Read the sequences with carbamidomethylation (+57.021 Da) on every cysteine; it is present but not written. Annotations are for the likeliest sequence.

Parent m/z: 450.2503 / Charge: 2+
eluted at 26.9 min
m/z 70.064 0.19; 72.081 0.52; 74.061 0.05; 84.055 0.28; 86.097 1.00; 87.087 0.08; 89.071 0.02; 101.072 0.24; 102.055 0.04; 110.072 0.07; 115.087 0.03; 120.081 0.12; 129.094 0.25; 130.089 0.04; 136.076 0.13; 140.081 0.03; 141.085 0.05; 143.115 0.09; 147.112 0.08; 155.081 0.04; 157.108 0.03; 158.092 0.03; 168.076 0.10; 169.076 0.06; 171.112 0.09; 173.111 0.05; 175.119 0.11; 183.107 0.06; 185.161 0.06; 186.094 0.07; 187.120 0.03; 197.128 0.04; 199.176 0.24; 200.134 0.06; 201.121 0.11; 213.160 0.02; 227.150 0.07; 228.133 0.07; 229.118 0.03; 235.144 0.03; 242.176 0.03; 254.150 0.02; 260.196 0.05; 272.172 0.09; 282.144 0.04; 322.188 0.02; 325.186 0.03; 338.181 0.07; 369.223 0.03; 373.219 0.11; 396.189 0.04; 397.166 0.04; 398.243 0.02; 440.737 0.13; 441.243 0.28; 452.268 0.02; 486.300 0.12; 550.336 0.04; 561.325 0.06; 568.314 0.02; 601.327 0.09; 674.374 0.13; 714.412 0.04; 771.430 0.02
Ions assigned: y1+ +R (175.119), y2+ +P (272.172), y3+ +T (373.219), y4+ +I (486.300), y5+ +D (601.327), y6+ +L (714.412), y7+ +G (771.430), y1-H2O+ (157.108), y4-NH3++ (235.144), b2-H2O+ (168.076), b3-NH3+ (282.144), b4-H2O+ (396.189), b4-NH3+ (397.166), a1+ (101.072), a2+ (158.092), prec-H2O++ (441.243), GL internal (171.112), LD-CO internal (201.121), LD internal (229.118), imm(P) (70.064), imm(T) (74.061), imm(L/I) (86.097)
Leading candidate: QGLDITPR
Estimated confidence: almost certain, 99%
Modifications: none
Precursor mass error: -1.3 ppm
Intensity explained: 46%
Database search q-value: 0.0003
Residues whose order the peaks leave open: none

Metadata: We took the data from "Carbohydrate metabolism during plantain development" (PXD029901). The sample material stems from Musa AAB Group. Sample details: material: fruit pulp; extract: phenol extraction, ammonium acetate precipitation, tryptic digest. The peptides come from proteins digested with trypsin. MS used: Q Exactive.